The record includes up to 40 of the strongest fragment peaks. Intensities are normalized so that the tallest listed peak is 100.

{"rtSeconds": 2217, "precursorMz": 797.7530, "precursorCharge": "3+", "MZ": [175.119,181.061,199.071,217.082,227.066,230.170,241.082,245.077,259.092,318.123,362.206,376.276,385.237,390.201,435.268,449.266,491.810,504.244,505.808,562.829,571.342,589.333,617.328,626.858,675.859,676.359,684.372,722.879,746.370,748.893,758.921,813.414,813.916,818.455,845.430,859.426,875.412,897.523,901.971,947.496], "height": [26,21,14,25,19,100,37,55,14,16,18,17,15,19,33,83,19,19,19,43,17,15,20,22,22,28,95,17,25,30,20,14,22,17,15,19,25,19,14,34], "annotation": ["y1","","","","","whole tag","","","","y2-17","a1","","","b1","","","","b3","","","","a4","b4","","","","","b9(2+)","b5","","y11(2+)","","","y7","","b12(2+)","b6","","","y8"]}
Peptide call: (+229.16)-C(+57.02)GGLEEPK(+229.16)DEGSLLLC(+57.02)R (very strong, 99%)
Modified residues: a TMT 6/10/11-plex tag on the N-terminus, carbamidomethylation on C1, a TMT 6/10/11-plex tag on K8 and carbamidomethylation on C16
Theoretical neutral mass: 2390.2340 Da
Precursor mass error: +1.3 ppm
Intensity explained: 35%
Cleavages seen: 9 of 16
Organism: Rattus norvegicus
Observed mass: 2390.237 Da
Residues the ladder does not order: P7-D9, G11-S12, L13-C16

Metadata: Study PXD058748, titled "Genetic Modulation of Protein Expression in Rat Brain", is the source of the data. In terms of species, the sample is from Rattus norvegicus. The sample: material: whole brain. The digesting enzyme was trypsin. How were the spectra acquired? On Orbitrap Fusion, using HCD.